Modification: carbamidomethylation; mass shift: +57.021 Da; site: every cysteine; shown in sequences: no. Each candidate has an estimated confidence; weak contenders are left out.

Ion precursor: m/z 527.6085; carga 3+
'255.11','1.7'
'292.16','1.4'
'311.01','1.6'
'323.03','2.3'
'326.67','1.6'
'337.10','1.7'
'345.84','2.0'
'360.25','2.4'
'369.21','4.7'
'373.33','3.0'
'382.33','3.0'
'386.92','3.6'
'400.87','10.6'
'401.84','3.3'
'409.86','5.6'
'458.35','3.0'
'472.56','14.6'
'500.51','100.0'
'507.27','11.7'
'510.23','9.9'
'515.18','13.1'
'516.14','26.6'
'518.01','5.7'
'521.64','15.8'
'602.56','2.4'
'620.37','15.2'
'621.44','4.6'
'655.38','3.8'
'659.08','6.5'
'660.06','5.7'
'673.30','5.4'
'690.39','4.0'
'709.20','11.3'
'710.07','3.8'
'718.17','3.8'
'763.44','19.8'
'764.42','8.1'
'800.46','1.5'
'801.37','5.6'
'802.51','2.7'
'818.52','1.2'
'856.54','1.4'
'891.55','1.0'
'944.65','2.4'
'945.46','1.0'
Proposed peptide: QLREYQE(+14.02)LM(+15.99)NVK
Assignment confidence: fairly high
Elemental formula: C68H113N19O22S
Calculated monoisotopic mass: 1579.8028 Da
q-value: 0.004
Protein: Keratin, type II cytoskeletal 8 (KRT8, P05787)
Protein positions: 370-381
Neutral mass: 1579.804 Da
Annotated peaks:
* 345.84 = b5^2
* 360.25 = y3
* 382.33 = y6^2
* 400.87 = b6-H2O^2
* 409.86 = b6^2
* 507.27 = y4
* 510.23 = b4-NH3
* 521.64 = precursor-H2O^3
* 620.37 = y5
* 621.44 = y5 13C
* 673.30 = b5-NH3
* 690.39 = b5
* 763.44 = y6
* 764.42 = y6 13C
* 801.37 = b6-NH3
* 802.51 = b6-NH3 13C
* 818.52 = b6
* 891.55 = y7

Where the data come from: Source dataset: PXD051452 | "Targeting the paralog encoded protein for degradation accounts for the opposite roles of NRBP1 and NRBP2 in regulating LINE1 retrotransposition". Species: Homo sapiens. Conditions of this sample: strain: MCF-7; material: cells; extract: immunoprecipitate, in-gel trypsin digest. Proteolytic enzyme: trypsin. Fragment tolerance: 0.5 m/z.